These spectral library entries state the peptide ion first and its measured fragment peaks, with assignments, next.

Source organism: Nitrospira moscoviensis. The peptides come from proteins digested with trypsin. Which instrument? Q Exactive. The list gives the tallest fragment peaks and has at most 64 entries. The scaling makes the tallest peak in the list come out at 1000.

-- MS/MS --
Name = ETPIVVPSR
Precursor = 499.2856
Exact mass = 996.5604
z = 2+
m/z  RA  label
70.066  1000  immonium P
72.067  205
72.081  217  immonium V
74.060  140  immonium T
84.045  76  immonium E-H2O
84.081  186
86.097  487  immonium L/I
87.079  46
101.071  58
102.055  71  a1
104.053  47
110.071  115
112.076  87
112.087  98  immonium R-NH3
115.086  50
120.080  40
129.102  255
130.086  64
136.075  133
140.070  132
141.101  34
147.112  76
157.097  33  internal PS-CO
158.080  59
158.092  54  y1-NH3
167.081  32  internal PS-H2O
169.096  30
175.106  44
175.119  300  y1
183.124  39
183.148  845  internal PI-CO
185.091  153  internal PS
187.143  66
197.127  47  internal VP
199.108  34  internal TP
203.102  119  a2
211.143  377  internal PI
213.085  80  b2-H2O
213.159  30  internal IV
227.101  34
231.096  48  b2
255.143  32
272.171  134
285.156  38
292.128  42
310.138  79  b3-H2O
310.212  127  internal PIV
342.175  100  y3-NH3
345.224  44
359.202  356  y3
384.239  119  y7^2+
395.227  36
398.147  58
409.280  36  internal PIVV
423.224  38  b4-H2O
435.654  56
454.704  34
458.269  312  y4
491.187  42
510.263  32
557.339  882  y5
670.418  229  y6
767.470  243  y7
923.418  33
Confidence: very strong

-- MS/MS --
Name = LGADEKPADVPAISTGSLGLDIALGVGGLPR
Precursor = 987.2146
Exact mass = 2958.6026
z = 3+
m/z  RA  label
212.139  70
228.099  72
240.135  155  internal EK-H2O
242.151  66  b3
249.161  70
254.186  75
255.146  274  y2-NH3
258.146  61  internal EK
272.173  476  y2
282.182  181  internal PAI
284.125  177  internal PAD
286.142  69  internal ADV
312.157  57  internal DVP
315.132  79
351.204  119
355.201  101  internal EKP
357.177  121  b4
358.165  59
369.214  77  internal PAIS
383.194  196  b8-NH3^2+
385.256  86  y3
399.227  80  internal LGLD
442.279  211  y4
452.254  60
470.266  69  internal PAIST
486.218  121  b5
499.301  614  y5
511.290  134
547.281  107  b11^2+
582.799  116  b12^2+
596.304  90  b6-H2O
598.375  188  y6
614.316  172  b6
640.336  84
655.391  1000  y7
664.371  68
731.361  74
744.372  66
768.477  530  y8
782.413  88  b8
792.459  60
826.420  60
839.513  667  y9
883.412  105
897.426  151  b9
952.598  468  y10
968.519  61
978.500  100  b10-H2O
994.507  58
996.501  668  b10
1012.542  59
1067.624  620  y11
1164.591  218  b12
1180.706  247  y12
1237.730  972  y13
1277.680  210  b13
1350.823  146  y14
1364.710  64  b14
1437.840  100  y15
1438.858  104
1494.862  153  y16
1595.926  74  y17
1682.958  124  y18
1683.932  98
Confidence: very strong

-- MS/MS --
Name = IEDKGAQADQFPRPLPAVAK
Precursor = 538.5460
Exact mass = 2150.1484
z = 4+
m/z  RA  label
155.118  110
157.134  165
169.098  194
173.129  203
175.120  380
185.165  600
191.085  168
191.118  276
197.129  118
200.139  259  y2-H2O
201.123  164  y2-NH3
209.092  159
213.161  215
215.140  535  a2
218.150  1000  y2
219.080  223
219.114  195
226.119  384
227.103  95
235.145  125
243.135  181  b2
244.093  99
244.129  198
255.120  91
257.125  100  internal GAQ
268.166  146  internal PAV
299.063  366
301.060  431
304.162  119
307.116  116
315.131  108  internal QAD
317.219  131  y3
337.151  124
394.175  100
412.182  158
417.035  150
483.223  134
485.311  156  y5
501.235  128
612.368  204  y11^2+
616.293  275
632.388  132  internal PRPLPA
650.334  138
660.373  195
669.880  108  y12^2+
674.029  91
687.368  427
705.396  147  y13^2+
729.388  101
751.369  121
760.923  93  y14-NH3^2+
769.430  155  y14^2+
824.952  93  y16-NH3^2+
829.459  156
833.459  212  y16^2+
833.956  283  y16^2+ isotope
843.456  128
852.435  96
948.608  200  y9
949.597  111
972.505  130
1073.553  242
1094.593  108
1192.647  114
Confidence: very strong